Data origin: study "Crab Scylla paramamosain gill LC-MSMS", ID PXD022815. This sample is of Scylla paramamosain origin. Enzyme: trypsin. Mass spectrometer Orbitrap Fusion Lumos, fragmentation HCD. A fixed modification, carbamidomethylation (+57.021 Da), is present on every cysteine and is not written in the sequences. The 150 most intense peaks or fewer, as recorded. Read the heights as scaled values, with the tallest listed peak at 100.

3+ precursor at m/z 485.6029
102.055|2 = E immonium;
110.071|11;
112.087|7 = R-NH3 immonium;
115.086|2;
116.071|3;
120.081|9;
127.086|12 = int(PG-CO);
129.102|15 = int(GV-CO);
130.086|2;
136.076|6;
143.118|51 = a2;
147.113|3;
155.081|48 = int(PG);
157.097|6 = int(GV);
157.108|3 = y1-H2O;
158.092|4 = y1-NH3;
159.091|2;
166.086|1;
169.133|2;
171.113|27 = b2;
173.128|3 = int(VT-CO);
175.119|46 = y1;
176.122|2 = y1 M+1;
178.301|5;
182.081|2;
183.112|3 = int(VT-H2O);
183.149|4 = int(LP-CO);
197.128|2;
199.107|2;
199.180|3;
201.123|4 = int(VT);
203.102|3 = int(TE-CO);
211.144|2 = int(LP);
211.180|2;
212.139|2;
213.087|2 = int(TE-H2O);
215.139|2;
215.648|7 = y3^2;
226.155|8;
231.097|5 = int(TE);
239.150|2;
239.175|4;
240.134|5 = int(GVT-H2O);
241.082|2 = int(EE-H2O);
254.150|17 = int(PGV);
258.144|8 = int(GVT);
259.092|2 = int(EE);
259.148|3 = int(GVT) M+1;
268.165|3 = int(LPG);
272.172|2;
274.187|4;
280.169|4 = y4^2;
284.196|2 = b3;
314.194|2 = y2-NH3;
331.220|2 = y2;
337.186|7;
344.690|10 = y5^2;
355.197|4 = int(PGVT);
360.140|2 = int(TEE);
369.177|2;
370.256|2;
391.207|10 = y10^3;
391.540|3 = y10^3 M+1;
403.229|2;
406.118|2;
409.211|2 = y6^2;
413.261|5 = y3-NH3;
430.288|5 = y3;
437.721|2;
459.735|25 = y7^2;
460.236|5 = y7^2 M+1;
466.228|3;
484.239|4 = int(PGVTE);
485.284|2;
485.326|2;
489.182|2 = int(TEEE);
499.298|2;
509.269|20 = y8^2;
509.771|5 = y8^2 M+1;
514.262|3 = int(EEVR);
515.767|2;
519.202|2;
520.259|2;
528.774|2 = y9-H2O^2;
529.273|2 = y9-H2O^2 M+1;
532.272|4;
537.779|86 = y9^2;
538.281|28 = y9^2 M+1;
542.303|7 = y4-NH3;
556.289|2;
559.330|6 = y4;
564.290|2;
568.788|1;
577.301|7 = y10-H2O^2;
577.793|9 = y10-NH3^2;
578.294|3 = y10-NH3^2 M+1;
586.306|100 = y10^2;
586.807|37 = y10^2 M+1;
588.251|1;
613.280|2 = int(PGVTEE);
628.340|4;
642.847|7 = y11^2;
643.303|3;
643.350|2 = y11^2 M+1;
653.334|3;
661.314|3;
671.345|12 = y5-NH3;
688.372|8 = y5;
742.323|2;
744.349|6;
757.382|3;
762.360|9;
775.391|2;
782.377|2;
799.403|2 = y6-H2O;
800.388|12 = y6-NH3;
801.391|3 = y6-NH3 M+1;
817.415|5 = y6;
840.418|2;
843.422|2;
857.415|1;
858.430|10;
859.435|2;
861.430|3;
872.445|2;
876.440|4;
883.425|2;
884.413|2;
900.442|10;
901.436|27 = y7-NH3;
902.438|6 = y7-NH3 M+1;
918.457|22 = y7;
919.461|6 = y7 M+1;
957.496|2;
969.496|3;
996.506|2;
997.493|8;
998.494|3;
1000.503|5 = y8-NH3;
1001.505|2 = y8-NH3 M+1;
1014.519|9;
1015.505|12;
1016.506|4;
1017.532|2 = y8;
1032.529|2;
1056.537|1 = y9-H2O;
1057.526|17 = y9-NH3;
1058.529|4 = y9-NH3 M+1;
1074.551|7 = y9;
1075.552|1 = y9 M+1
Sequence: GLLPGVTEEEVRR [near certain]
PTMs: none | Molecular formula: C62H107N19O21 | Cleavages seen: 11 of 12 | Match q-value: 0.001 | Source protein: Lipocalin/cytosolic fatty-acid binding domain-containing protein (O3P69_005042, A0AAW0UB58) | Taxon: Scylla paramamosain | Neutral mass: 1453.787 Da | Specificity: one end was not made by the enzyme